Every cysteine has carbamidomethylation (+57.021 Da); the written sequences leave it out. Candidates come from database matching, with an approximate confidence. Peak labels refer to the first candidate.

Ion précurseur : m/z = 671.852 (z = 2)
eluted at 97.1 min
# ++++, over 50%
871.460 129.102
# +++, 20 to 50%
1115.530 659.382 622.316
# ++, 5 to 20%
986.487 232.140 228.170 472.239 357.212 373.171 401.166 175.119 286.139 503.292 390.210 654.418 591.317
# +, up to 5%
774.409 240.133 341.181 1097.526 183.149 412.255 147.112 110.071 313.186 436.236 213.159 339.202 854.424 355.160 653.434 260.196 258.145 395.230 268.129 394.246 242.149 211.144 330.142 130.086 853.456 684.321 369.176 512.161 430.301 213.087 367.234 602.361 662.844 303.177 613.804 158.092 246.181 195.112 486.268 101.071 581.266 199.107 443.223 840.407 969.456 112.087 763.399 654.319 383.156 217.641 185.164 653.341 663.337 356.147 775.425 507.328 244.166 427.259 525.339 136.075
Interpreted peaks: 175.119: y1, 303.177: y2, 390.210: y3, 503.292: y4, 602.361: y5, 659.382: y6, 774.409: y7, 871.460: y8, 436.236: y8(2+), 986.487: y9, 1115.530: y10, 622.316: y11(2+), 228.170: b2, 357.212: b3, 472.239: b4, 684.321: b6, 840.407: b8, 158.092: y1-NH3, 486.268: y4-NH3, 853.456: y8-H2O, 969.456: y9-NH3, 1097.526: y10-H2O, 613.804: y11-NH3(2+), 211.144: b2-NH3, 339.202: b3-H2O, 662.844: prec-H2O(2+), 663.337: prec-NH3(2+), 185.164: int. VI-CO, 213.087: int. DP, 213.159: int. VI, 240.133: int. KE-H2O, 258.145: int. KE, 355.160: int. KED-H2O, 369.176: int. PDGV, 373.171: int. KED, 101.071: imm(Q), 112.087: imm(R-NH3)
Leading candidate: VKEDPDGVISQR
Confidence: firm
Other candidates: nothing close
Formula: C56H95N17O21 | Intensity explained: 61% | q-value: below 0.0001 | From protein: Heterogeneous nuclear ribonucleoprotein M (hnrnpm, F1R2E0)

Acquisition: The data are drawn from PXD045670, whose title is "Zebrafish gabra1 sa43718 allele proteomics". The sample derives from Danio rerio. The sample: material: whole brain homogenate. Proteins were digested with trypsin. Instrument for these spectra: Q Exactive.